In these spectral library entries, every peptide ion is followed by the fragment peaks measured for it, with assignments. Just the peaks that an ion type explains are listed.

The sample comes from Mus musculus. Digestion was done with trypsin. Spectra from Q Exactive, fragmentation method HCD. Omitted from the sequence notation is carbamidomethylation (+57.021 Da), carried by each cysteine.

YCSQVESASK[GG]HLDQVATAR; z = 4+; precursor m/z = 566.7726
175.118;27.6 [y1]
201.122;4.0 [int VE-CO]
216.097;53.4 [int SQ]
229.119;4.5 [int VE]
246.155;4.7 [y2]
296.106;13.0 [a2]
314.184;4.0 [y6-H2O++]
315.165;18.2 [int SQV]
324.100;63.8 [b2]
330.176;7.1 [y3-NH3]
347.203;28.4 [y3]
358.115;5.3 [int CSQ-H2O]
376.127;21.1 [int CSQ]
411.134;7.1 [b3]
418.240;92.2 [y4]
475.197;13.1 [int CSQV]
505.771;24.0 [y9++]
517.310;43.6 [y5]
521.180;20.5 [b4-H2O]
539.192;45.1 [b4]
610.263;5.1 [a5]
626.840;15.8 [y10++]
628.339;5.6 [y6-NH3]
638.255;24.4 [b5]
645.366;36.3 [y6]
661.351;5.3 [y11-H2O++]
670.357;40.2 [y11++]
705.875;35.0 [y12++]
740.384;6.3 [y13-H2O++]
740.886;6.3 [y13-H2O++ isotope]
749.391;100.0 [y13++]
760.393;44.5 [y7]
804.907;32.0 [y14-H2O++]
805.393;27.2 [y14-NH3++]
813.911;46.6 [y14++]
854.432;4.9 [y15-H2O++]
863.450;56.9 [y15++]
873.479;45.8 [y8]
1010.537;50.6 [y9]
1339.706;5.0 [y11]
Match confidence: 0.99

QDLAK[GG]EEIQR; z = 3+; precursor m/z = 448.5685
101.071;29.4 [a1]
102.055;54.9 [immonium E]
175.119;82.9 [y1]
226.082;21.1 [b2-H2O]
227.066;15.8 [b2-NH3]
244.092;17.5 [b2]
286.151;19.8 [y2-NH3]
303.177;87.3 [y2]
339.165;12.4 [b3-H2O]
340.150;62.7 [b3-NH3]
357.174;14.7 [b3]
410.202;26.0 [b4-H2O]
411.188;20.3 [b4-NH3]
416.261;100.0 [y3]
428.212;11.3 [b4]
458.744;21.9 [y6++]
494.264;20.2 [y7++]
527.294;23.4 [y4-H2O]
545.304;86.2 [y4]
656.333;26.6 [y5-H2O]
674.346;99.3 [y5]
987.517;6.4 [y7]
Match confidence: 0.99

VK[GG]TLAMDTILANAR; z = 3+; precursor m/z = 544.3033
157.133;9.2 [int LA-CO]
158.092;5.4 [y1-NH3]
175.119;27.4 [y1]
185.128;4.1 [int LA]
186.087;3.3 [int AN]
187.144;15.1 [int TL-CO]
199.071;9.5 [int DT-H2O]
199.180;37.2 [int IL-CO]
215.138;10.8 [int TL]
217.082;3.2 [int DT]
227.175;9.7 [int IL]
246.156;3.5 [y2]
247.074;9.2 [int MD]
272.662;3.5 [y5++]
299.172;5.2 [int LAN]
342.213;10.0 [b2]
343.173;9.8 [y3-NH3]
360.198;24.7 [y3]
414.210;3.7 [y4-NH3]
431.234;100.0 [y4]
487.755;10.9 [b8++]
627.382;31.9 [b5]
657.402;32.8 [y6]
758.435;25.1 [b6]
873.452;25.8 [b7]
956.483;20.0 [b8-H2O]
974.493;21.1 [b8]
1087.582;3.4 [b9]
Match confidence: 0.99